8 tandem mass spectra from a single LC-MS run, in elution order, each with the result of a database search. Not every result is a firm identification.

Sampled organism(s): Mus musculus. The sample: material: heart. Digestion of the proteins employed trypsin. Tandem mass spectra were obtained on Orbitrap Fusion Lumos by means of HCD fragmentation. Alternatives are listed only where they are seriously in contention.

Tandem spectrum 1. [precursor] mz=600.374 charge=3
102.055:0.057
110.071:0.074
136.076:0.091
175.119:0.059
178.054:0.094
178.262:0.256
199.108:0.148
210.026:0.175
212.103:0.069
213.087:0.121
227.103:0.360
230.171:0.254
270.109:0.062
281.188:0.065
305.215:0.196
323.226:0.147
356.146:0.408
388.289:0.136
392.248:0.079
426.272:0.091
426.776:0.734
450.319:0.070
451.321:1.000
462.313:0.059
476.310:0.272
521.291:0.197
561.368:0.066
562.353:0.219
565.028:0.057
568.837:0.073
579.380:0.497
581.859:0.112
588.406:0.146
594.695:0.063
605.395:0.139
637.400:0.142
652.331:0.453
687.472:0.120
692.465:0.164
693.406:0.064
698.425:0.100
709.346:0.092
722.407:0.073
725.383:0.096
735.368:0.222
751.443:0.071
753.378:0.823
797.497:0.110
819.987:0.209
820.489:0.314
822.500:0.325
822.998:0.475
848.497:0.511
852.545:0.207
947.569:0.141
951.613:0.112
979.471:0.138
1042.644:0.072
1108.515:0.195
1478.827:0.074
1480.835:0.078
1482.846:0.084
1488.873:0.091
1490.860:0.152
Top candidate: [+304.2071]-K[+304.2071]DVPNWK[+304.2071]
Certainty: 98%
Monoisotopic mass: 1798.0923 Da
From protein: NADH dehydrogenase [ubiquinone] 1 alpha subcomplex subunit 13 (Ndufa13, Q9ERS2)
Protein positions: 99-105
Taxon: Mus musculus
Identified fragments: 305.22 -> tag ion, 426.78 -> b2++, 451.32 -> y1, 476.31 -> b3++, 581.86 -> b5++, 594.70 -> prec-NH3+++, 637.40 -> y2, 751.44 -> y3, 848.50 -> y4, 852.55 -> b2, 947.57 -> y5, 951.61 -> b3

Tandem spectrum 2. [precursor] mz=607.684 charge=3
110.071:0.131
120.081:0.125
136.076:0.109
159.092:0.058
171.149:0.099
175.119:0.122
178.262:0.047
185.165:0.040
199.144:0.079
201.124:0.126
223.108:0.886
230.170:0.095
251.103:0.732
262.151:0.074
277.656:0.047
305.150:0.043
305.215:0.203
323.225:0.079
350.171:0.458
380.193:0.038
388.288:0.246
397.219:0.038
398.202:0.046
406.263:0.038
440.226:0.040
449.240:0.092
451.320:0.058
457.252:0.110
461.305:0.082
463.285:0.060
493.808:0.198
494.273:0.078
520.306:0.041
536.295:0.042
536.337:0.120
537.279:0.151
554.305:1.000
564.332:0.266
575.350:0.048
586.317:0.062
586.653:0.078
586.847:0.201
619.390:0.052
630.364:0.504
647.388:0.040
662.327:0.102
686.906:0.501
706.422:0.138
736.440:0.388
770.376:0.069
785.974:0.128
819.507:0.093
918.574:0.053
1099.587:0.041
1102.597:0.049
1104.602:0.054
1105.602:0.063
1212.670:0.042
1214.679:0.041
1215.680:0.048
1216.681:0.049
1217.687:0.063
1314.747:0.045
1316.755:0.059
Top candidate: SYVVLSWK[+304.2071]PPGQR
Certainty: 99%
Monoisotopic mass: 1820.0269 Da
From protein: Myomesin-1 (Myom1, Q62234)
Protein positions: 632-644
Taxon: Mus musculus
Identified fragments: 136.08 -> imm Y, 159.09 -> imm W, 171.15 -> internal VV-CO, 175.12 -> y1, 199.14 -> internal VV, 201.12 -> internal LS, 223.11 -> a2, 251.10 -> b2, 277.66 -> y5++, 305.22 -> tag ion, 350.17 -> b3, 380.19 -> internal PPGQ, 440.23 -> y4-NH3, 449.24 -> b4, 457.25 -> y4, 493.81 -> y6++, 537.28 -> y5-NH3, 554.31 -> y5, 586.85 -> y7++, 619.39 -> internal WK[+304.2071], 630.36 -> y8++, 686.91 -> y9++, 706.42 -> internal SWK[+304.2071], 736.44 -> y10++, 785.97 -> y11++, 819.51 -> internal LSWK[+304.2071]

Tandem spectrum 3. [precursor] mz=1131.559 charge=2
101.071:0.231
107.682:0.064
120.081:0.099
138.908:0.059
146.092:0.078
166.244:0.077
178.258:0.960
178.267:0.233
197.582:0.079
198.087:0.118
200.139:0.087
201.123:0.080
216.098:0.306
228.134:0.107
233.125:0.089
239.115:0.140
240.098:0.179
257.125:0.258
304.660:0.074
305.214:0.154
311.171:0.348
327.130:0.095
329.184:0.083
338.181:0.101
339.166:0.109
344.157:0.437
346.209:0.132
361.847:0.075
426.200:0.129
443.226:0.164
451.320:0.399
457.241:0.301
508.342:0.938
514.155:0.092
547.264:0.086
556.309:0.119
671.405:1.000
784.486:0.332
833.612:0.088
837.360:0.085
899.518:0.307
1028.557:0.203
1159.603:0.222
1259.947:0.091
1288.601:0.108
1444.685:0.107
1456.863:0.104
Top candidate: ISQQVFDGNNMEDIYGK[+304.2071]
Certainty: 99%
Monoisotopic mass: 2261.0959 Da
From protein: Mannose-6-phosphate isomerase (Mpi, Q924M7)
Protein positions: 220-236
Taxon: Mus musculus
Identified fragments: 101.07 -> imm Q, 120.08 -> imm F, 198.09 -> internal SQ-H2O, 200.14 -> internal QV-CO, 201.12 -> b2, 216.10 -> internal SQ, 228.13 -> internal QV, 257.13 -> internal QQ, 305.21 -> tag ion, 311.17 -> b3-H2O, 329.18 -> b3, 344.16 -> internal SQQ, 443.23 -> internal SQQV, 451.32 -> y1, 457.24 -> b4, 508.34 -> y2, 556.31 -> b5, 671.41 -> y3, 784.49 -> y4, 899.52 -> y5, 1028.56 -> y6, 1159.60 -> y7

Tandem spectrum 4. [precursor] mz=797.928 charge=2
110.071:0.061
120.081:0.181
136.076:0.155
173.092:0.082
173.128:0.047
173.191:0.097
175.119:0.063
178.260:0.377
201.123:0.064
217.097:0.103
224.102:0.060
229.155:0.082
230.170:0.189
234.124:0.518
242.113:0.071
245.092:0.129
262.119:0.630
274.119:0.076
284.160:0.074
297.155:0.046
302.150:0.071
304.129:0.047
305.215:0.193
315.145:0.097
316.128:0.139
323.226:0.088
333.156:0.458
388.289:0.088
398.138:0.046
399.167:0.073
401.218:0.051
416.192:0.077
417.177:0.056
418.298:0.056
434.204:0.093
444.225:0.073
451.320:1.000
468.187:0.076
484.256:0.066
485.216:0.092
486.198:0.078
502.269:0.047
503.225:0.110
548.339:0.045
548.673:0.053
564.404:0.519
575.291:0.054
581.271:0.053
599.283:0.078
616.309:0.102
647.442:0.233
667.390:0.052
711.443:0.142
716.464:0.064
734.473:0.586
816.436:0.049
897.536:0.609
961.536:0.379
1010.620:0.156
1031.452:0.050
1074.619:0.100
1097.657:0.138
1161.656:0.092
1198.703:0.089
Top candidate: NFATSLYSM[+15.9949]IK[+304.2071]
Certainty: 99%
Monoisotopic mass: 1593.8397 Da
From protein: Annexin A5 (Anxa5, P48036)
Protein positions: 289-299
Taxon: Mus musculus
Identified fragments: 120.08 -> imm F, 136.08 -> imm Y, 173.09 -> internal AT, 173.13 -> internal SL-CO, 201.12 -> internal SL, 234.12 -> a2, 245.09 -> b2-NH3, 262.12 -> b2, 305.22 -> tag ion, 315.15 -> b3-H2O, 316.13 -> b3-NH3, 333.16 -> b3, 398.14 -> internal YSM[+15.9949], 416.19 -> b4-H2O, 417.18 -> b4-NH3, 434.20 -> b4, 451.32 -> y1, 503.23 -> b5-H2O, 564.40 -> y2, 616.31 -> b6-H2O, 647.44 -> y3-CH4SO, 711.44 -> y3, 734.47 -> y4-CH4SO, 897.54 -> y5-CH4SO, 961.54 -> y5, 1010.62 -> y6-CH4SO, 1031.45 -> b9, 1074.62 -> y6, 1097.66 -> y7-CH4SO, 1161.66 -> y7, 1198.70 -> y8-CH4SO

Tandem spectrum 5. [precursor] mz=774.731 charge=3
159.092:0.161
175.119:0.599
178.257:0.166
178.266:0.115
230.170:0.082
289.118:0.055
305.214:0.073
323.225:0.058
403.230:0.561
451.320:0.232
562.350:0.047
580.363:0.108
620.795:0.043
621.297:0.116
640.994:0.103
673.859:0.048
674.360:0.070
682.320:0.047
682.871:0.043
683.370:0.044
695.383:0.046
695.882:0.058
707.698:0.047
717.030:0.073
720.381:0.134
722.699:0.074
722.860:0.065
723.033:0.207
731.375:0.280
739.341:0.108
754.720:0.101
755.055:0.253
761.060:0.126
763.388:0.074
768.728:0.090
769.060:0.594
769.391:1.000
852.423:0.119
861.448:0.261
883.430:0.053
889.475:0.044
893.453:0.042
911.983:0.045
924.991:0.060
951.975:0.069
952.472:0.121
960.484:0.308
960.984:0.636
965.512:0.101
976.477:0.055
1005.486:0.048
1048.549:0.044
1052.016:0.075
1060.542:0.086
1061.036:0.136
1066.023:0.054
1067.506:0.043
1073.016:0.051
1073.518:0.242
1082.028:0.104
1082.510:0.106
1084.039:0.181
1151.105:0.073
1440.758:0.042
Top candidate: [+304.2071]-HRLQNEIEDLMVDVER with a sodium ion in place of a proton (+21.982 Da) (unlocalised)
Certainty: 30%
Could also be: another sequence or form [70%]
Identified fragments: 175.12 -> y1, 305.21 -> tag ion, 403.23 -> y3, 580.36 -> b2-H2O, 673.86 -> b8++, 674.36 -> b8++ M+1, 722.86 -> b9-NH3++, 731.38 -> b9++, 768.73 -> prec-H2O+++, 769.06 -> prec-NH3+++, 769.39 -> prec-NH3+++ M+1, 861.45 -> y7, 951.98 -> b13-NH3++, 952.47 -> b13-NH3++ M+1, 960.48 -> b13++, 960.98 -> b13++ M+1, 976.48 -> y8, 1066.02 -> b15-NH3++

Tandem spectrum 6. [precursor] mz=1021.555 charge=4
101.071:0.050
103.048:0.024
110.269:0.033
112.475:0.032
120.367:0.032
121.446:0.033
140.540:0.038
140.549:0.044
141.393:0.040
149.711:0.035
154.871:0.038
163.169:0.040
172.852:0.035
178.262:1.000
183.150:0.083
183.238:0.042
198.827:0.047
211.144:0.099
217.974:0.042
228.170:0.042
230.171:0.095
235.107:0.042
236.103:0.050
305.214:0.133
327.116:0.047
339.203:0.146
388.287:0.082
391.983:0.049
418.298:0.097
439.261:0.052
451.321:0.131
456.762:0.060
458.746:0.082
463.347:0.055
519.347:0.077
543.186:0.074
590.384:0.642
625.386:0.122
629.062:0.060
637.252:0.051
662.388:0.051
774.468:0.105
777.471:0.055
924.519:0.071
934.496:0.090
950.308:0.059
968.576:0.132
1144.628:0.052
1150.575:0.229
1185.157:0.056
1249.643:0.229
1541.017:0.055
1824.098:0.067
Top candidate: [+304.2071]-LTAPSC[+57.0215]SEVPLQGYQQALEASM[+15.9949]K[+304.2071]PFVSSK[+304.2071] picked at isotope +1
Certainty: 75%
Could also be: [+304.2071]-LTAPSC[+57.0215]SEVP[+15.9949]LQGYQQALEASMK[+304.2071]PFVSSK[+304.2071] picked at isotope +1 [10%]
From protein: Enoyl-[acyl-carrier-protein] reductase, mitochondrial (Mecr, Q9DCS3)
Protein positions: 340-368
Taxon: Mus musculus
Identified fragments for the first candidate: 101.07 -> imm Q, 305.21 -> tag ion, 339.20 -> internal PLQ, 418.30 -> b1, 451.32 -> y1, 519.35 -> b2, 590.38 -> b3, 625.39 -> y3, 774.47 -> b5, 934.50 -> b6, 968.58 -> y6, 1150.58 -> b8, 1249.64 -> b9

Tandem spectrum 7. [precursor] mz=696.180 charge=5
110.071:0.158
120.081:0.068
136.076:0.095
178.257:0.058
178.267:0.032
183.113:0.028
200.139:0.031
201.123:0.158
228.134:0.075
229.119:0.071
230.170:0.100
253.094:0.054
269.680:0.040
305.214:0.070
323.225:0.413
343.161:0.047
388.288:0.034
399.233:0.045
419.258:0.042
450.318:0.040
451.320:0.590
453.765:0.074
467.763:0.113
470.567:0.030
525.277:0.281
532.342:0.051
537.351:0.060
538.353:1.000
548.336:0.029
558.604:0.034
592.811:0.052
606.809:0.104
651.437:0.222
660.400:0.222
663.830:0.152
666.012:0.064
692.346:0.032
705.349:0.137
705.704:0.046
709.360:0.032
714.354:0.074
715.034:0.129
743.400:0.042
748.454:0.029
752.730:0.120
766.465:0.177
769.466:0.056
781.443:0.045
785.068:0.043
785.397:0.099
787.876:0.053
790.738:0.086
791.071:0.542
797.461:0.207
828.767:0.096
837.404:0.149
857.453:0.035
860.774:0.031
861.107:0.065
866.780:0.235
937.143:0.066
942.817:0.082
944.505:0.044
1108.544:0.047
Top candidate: [+304.2071]-NLQHHDYNTYTFLDLNLDLSK[+304.2071]FR picked at isotope +1
Certainty: 70%
Could also be: another sequence or form [30%]
Identified fragments: 110.07 -> imm H, 120.08 -> imm F, 136.08 -> imm Y, 305.21 -> tag ion, 343.16 -> internal DLN, 399.23 -> b4++, 419.26 -> b1, 467.76 -> b5++, 525.28 -> b6++, 532.34 -> b2, 606.81 -> b7++, 660.40 -> b3, 663.83 -> b8++, 705.35 -> b9-H2O++, 714.35 -> b9++, 748.45 -> internal DLSK[+304.2071], 769.47 -> a4, 797.46 -> b4, 837.40 -> b11-H2O++

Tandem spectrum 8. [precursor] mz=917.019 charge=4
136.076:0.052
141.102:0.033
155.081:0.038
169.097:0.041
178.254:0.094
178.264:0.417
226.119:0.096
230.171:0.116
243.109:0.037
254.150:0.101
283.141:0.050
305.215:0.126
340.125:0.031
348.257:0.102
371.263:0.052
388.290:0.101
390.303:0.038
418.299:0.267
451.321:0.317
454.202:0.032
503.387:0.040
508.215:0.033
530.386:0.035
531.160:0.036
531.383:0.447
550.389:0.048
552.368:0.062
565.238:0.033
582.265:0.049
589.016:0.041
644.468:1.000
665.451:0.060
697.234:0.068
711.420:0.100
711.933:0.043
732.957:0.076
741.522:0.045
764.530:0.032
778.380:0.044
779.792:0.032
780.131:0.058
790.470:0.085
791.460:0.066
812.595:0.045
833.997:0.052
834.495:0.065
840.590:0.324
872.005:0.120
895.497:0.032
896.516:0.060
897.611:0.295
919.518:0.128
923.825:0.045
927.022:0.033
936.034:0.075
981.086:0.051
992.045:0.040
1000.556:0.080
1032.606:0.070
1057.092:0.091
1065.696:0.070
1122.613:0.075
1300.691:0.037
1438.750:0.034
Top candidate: [+304.2071]-LILPVGPAGGNQMLEQYDK[+304.2071]LQD[-18.0106]GSVK[+304.2071]
Certainty: 60%
Could also be: [+304.2071]-LILPVGPAGGNQMLEQYDK[+304.2071]LQDGS[-18.0106]VK[+304.2071] [25%]
From protein: Protein-L-isoaspartate(D-aspartate) O-methyltransferase (Pcmt1, P23506)
Protein positions: 179-204
Taxon: Mus musculus
Identified fragments for the first candidate: 136.08 -> imm Y, 141.10 -> internal PA-CO, 155.08 -> internal GP, 169.10 -> internal PA, 226.12 -> internal GPA, 243.11 -> internal NQ, 254.15 -> internal PVG, 283.14 -> internal GPAG, 305.22 -> tag ion, 390.30 -> a1, 418.30 -> b1, 451.32 -> y1, 503.39 -> a2, 531.38 -> b2, 550.39 -> y2, 644.47 -> b3, 732.96 -> y8++, 741.52 -> b4, 790.47 -> y9++, 791.46 -> y5, 812.60 -> a5, 840.59 -> b5, 872.01 -> y10++, 897.61 -> b6, 919.52 -> y6, 927.02 -> y11-H2O++, 936.03 -> y11++, 992.05 -> y12-NH3++, 1000.56 -> y12++, 1032.61 -> y7, 1057.09 -> y13++, 1065.70 -> b8, 1122.61 -> y14++, 1300.69 -> y18++